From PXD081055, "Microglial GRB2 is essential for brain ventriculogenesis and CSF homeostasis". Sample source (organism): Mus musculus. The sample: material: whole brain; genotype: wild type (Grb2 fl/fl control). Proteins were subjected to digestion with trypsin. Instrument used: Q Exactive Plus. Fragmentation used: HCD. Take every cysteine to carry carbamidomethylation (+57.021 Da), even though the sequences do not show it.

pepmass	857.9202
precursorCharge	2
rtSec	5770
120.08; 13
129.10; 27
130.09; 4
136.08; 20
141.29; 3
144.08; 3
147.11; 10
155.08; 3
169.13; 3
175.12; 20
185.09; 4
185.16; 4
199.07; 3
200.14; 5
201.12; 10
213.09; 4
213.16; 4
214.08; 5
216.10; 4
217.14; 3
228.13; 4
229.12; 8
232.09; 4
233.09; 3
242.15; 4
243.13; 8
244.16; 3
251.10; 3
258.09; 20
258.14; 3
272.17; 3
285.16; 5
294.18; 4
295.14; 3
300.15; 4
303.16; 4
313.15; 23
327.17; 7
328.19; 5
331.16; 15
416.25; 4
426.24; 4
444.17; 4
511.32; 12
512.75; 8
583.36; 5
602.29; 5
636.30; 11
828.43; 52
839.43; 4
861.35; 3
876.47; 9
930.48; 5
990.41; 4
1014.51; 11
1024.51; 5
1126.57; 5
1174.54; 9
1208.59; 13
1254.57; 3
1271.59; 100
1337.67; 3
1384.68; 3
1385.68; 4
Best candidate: SGSVLPCWPNSAAAAAR [90%]
Calculated mass: 1713.8257 Da
Mass error: +0.1 ppm
Share of listed intensity explained: 53%
Source protein: T-box brain protein 1 (Tbr1, Q64336)
Residues: 558-574
Taxon: Mus musculus
Precursor neutral mass: 1713.826 Da
Residues whose order the peaks leave open: S1-S3, P9-A16
Fragment annotation: y1 (175.12), int VL-CO (185.16), int VL (213.16), b3-H2O (214.08), b3 (232.09), int PC (258.09), int AAAA (285.16), a4 (303.16), b4-H2O (313.15), b4 (331.16), b5-H2O (426.24), int PCW (444.17), y12^2+ (636.30), y9 (828.43), y10 (1014.51), y11 (1174.54), y12-NH3 (1254.57), y12 (1271.59), y13 (1384.68), y13 isotope (1385.68)